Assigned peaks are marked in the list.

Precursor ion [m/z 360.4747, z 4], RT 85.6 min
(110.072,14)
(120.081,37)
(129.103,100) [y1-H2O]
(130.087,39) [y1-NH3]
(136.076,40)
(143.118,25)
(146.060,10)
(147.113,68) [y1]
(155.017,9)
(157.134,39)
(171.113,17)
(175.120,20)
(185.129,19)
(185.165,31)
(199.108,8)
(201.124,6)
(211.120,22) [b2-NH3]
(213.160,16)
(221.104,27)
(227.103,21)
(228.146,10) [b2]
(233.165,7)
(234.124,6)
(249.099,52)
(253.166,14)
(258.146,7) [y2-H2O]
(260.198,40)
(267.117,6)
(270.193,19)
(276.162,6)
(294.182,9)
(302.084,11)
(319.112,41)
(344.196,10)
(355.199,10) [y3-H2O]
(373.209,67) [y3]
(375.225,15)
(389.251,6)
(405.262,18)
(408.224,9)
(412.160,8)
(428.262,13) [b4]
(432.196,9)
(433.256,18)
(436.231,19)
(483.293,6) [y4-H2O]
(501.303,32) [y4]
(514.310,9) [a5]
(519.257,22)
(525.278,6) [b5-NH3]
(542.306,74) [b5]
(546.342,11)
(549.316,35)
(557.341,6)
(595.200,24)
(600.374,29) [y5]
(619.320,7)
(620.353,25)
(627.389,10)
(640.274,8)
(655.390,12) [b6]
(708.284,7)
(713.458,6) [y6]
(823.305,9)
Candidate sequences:
  ARLSNLALVKPEK (99%)
Theoretical neutral mass: 1437.8667 Da
Mass error: +2.0 ppm
Protein match: Programmed cell death protein 5 (PDCD5, O14737)
Protein's organism: Homo sapiens
Precursor neutral mass: 1437.870 Da
Order not shown by the fragments: A1-R2, L3-S4, P11-E12

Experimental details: Origin (species): Homo sapiens. Sample details: strain: HEK293T; material: cells; method: Q Exactive, data-dependent MS/MS. The proteins were cleaved with trypsin. The peptide ions were fragmented by HCD.